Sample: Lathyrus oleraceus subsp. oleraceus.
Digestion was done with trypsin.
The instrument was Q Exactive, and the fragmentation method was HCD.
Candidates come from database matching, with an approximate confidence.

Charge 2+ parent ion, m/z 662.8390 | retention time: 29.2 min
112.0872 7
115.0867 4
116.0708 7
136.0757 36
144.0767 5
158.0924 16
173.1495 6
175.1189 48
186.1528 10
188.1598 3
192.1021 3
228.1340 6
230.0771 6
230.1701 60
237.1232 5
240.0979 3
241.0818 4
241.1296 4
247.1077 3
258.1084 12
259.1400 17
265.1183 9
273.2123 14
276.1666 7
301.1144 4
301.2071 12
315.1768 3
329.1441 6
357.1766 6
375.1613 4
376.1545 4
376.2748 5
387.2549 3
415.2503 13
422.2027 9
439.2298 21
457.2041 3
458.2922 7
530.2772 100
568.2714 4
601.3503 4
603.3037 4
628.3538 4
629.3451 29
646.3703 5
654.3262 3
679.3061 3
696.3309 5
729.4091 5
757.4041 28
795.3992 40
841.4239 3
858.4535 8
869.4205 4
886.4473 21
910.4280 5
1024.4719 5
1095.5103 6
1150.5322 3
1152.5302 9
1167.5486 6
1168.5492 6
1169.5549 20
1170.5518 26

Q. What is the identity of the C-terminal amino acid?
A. Arginine, symbol R.

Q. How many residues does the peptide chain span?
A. Residues: 9.

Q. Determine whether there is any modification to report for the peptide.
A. Affirmative: a TMT 6/10/11-plex tag on the N-terminus.

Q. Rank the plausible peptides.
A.
#1 (+229.16)-ANDVQEYTR [near certain]

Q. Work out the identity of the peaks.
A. 530.2772: b3 | 230.1701: tag ion | 175.1189: y1 | 795.3992: y6 | 136.0757: immonium Y | 629.3451: b4 | 757.4041: b5 | 439.2298: y3 | 886.4473: b6 | 259.1400: y2-NH3 | 158.0924: y1-NH3 | 273.2123: a1 | 415.2503: b2 | 301.2071: b1 | 258.1084: internal QE | 422.2027: y3-NH3 | 265.1183: internal YT | 858.4535: a6 | 112.0872: immonium R-NH3 | 276.1666: y2 | 357.1766: internal VQE | 228.1340: internal VQ | 329.1441: internal NDV | 230.0771: internal ND | 729.4091: a5 | 696.3309: y5 | 237.1232: internal YT-CO | 1024.4719: y8 | 910.4280: y7 | 568.2714: y4 | 601.3503: a4 | 869.4205: b6-NH3 | 654.3262: precursor-NH3 2+ | 247.1077: internal YT-H2O | 679.3061: y5-NH3 | 457.2041: internal NDVQ | 240.0979: internal QE-H2O | 387.2549: a2

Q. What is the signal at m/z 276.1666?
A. m/z 276.1666 is assigned as y2, that is, the last 2 residues (TR), charge 1+.

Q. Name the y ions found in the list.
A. y1, y2, y3, y4, y5, y6, y7 and y8.